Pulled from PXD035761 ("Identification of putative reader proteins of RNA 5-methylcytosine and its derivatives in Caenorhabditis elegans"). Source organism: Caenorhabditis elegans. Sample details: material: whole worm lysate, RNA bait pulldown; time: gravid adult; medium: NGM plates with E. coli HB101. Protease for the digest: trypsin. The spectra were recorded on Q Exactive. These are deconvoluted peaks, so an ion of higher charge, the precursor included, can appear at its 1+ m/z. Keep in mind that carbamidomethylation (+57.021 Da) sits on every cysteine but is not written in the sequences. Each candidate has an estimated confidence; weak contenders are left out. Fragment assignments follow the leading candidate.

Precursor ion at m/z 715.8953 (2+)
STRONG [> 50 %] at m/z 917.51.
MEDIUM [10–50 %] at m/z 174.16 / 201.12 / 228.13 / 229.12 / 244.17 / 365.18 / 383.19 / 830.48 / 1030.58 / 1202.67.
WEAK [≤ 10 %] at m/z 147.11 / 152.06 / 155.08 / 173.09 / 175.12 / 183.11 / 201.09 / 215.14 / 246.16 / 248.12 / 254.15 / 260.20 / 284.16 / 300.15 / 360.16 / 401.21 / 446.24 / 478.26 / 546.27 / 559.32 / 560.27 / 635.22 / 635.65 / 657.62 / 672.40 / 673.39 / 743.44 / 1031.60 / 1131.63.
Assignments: {"175.12": "y(1) +R", "246.16": "y(2) +A", "446.24": "y(4) +AE", "559.32": "y(5) +I", "672.40": "y(6) +I", "743.44": "y(7) +A", "830.48": "y(8) +S", "917.51": "y(9) +S", "1030.58": "y(10) +I", "1131.63": "y(11) +T", "1202.67": "y(12) +A", "229.12": "b(2) +EV", "300.15": "b(3) +A", "401.21": "b(4) +T", "383.19": "b(4)-H2O", "201.12": "a(2)", "155.08": "internal AT-H2O", "173.09": "internal AT", "201.09": "internal AE", "215.14": "internal TI"}
Shortlist:
#1 EVATISSAIIAEAR - 99%
Modifications: none; Intensity explained: 64%; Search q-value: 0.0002; Protein match: Transcription termination factor 3, mitochondrial (C50F4.12, Q18746); Position in protein: 83-96; Species: Caenorhabditis elegans